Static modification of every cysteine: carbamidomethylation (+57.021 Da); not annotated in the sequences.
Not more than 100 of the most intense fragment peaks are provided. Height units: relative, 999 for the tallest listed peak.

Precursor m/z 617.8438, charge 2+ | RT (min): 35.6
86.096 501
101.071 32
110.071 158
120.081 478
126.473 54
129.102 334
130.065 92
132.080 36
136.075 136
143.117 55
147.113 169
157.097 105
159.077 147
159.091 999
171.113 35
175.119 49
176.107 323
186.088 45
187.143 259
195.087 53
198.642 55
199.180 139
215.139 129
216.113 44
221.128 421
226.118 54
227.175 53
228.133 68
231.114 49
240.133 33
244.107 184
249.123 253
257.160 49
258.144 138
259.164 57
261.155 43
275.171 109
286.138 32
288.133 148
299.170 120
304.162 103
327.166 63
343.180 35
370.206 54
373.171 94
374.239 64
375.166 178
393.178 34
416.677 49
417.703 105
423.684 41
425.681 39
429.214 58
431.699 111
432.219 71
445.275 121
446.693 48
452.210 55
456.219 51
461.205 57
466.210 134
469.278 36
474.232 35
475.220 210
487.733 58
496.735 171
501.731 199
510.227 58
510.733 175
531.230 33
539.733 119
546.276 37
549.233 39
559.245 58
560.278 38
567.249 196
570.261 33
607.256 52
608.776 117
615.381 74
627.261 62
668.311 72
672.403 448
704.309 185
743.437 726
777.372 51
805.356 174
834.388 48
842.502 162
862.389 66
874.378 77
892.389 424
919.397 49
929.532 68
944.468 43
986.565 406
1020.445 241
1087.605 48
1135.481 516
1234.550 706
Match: FTGSVAGGLAVQK - 99%
Elemental formula: C55H91N15O17
Explained intensity: 37%
Protein: aldehyde dehydrogenase (NAD(+)) (SMACR_03754, A0A8S8ZIJ7)
Residues: 209-221
Neutral mass: 1233.673 Da
Cleavage: one end was not made by the enzyme
Order taken from the database: G8-L9
Peak assignments: 743.437 y8+ | 86.096 imm L/I | 120.081 imm F | 672.403 y7+ | 221.128 a2+ | 986.565 y11+ | 129.102 y1-H2O+ | 249.123 b2+ | 375.166 b4-H2O+ | 147.113 y1+ | 842.502 y9+ | 288.133 b3-H2O+ | 258.144 y2-NH3+ | 445.275 y4+ | 299.170 int. AVQ | 275.171 y2+ | 615.381 y6+ | 929.532 y10+ | 228.133 int. VAG | 374.239 y3+ | 257.160 y2-H2O+ | 231.114 b2-H2O+ | 1087.605 y12+ | 186.088 int. AGG | 474.232 b5-H2O+ | 393.178 b4+ | 101.071 imm Q

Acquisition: The biological material was derived from Sordaria macrospora. Experimental condition: strain: R19027 (wild type); genotype: wild type; genome: PRJNA391581; material: mycelium; time: 7 days; medium: BMM liquid medium; method: trypsin digestion, pH 8. The protease used was trypsin.